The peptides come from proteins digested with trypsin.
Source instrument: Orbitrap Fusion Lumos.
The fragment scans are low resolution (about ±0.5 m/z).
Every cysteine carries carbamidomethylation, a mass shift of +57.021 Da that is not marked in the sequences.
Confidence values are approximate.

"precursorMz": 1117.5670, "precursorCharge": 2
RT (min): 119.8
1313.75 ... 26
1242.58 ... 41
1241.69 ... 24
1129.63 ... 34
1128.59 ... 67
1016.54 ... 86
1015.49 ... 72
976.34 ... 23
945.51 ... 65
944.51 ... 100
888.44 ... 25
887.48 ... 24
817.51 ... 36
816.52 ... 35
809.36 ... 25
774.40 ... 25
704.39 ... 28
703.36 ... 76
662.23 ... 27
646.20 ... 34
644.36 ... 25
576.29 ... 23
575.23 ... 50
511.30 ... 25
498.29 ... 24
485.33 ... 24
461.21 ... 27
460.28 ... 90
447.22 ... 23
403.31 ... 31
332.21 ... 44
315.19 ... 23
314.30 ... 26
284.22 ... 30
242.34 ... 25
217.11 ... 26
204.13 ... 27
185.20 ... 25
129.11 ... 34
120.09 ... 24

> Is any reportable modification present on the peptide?
Modifications to report: none.

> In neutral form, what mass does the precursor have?
Multiplying (m/z − 1.00728) by 2 gives a neutral mass of 2233.119 Da.

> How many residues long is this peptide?
24 residues.

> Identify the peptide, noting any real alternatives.
TTGSAEDFLALLAGALGADGAQGK
Posterior probability: 0.99
Lower-ranked matches: n/a

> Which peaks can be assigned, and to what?
ion	m/z
y11	944.51
y5	460.28
y22++	1016.54
y8	703.36
y12	1015.49
y13	1128.59
y11 isotope	945.51
y6	575.23
y3	332.21
y9	816.52
y13 isotope	1129.63
y1-H2O	129.11
y7	646.20
y4	403.31
y8 isotope	704.39
y2	204.13
y5 isotope	461.21
b7	662.23
b7-H2O	644.36
b8	809.36
b2-H2O	185.20
y10	887.48
immonium F	120.09
y14	1241.69
y6 isotope	576.29

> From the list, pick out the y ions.
y2, y3, y4, y5, y6, y7, y8, y9, y10, y11, y12, y13, y14 and y22.